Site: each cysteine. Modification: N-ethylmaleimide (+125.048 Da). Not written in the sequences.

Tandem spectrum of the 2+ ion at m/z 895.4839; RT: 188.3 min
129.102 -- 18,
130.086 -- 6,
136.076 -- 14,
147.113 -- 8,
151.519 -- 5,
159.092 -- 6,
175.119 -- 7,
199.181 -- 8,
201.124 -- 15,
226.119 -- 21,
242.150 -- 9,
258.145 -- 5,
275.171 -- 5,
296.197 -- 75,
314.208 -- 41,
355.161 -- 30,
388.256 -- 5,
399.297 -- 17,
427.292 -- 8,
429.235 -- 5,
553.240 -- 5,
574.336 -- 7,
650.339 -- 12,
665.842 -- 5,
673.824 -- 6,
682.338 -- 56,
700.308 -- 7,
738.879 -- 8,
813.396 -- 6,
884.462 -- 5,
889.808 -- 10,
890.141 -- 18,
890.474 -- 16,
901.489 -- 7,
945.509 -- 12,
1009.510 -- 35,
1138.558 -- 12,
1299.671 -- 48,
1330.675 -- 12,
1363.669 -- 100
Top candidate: ISIIPQEPVLFSGSM(+15.99)R (fairly confident, 90%)
Elemental formula: C80H132N20O24S
Theoretical neutral mass: 1788.9444 Da
Mass error: +4.9 ppm
Bond coverage: 9 of 15
Protein match: Multidrug resistance protein 4 (Mrp4, Q9VGM1)
Residues: 1131-1146
Measured neutral mass: 1788.953 Da
Stretches of unproven order: I1-S2, P5-Q6, P8-V9, S12-M15
Annotated peaks:
y(1) 175.119
b(2) 201.124
internal-PQ 226.119
b(3)-18 296.197
b(3) 314.208
internal-PQE 355.161
a(4) 399.297
b(4) 427.292
y(5) 553.240
y(12)-64(2+) 650.339
y(12)-17(2+) 673.824
y(12)(2+) 682.338
y(6) 700.308
y(13)(2+) 738.879
y(7) 813.396
y(9) 1009.510
y(10) 1138.558
y(12)-64 1299.671
y(12) 1363.669

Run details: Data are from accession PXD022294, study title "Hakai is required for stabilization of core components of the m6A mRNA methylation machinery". The sample under study is from Drosophila melanogaster. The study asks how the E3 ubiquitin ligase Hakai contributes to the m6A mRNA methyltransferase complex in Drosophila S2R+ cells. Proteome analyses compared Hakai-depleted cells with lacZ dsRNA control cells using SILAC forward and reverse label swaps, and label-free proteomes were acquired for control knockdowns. Enzymatic digestion was performed using trypsin. Instrument: Q Exactive Plus; fragmentation: HCD.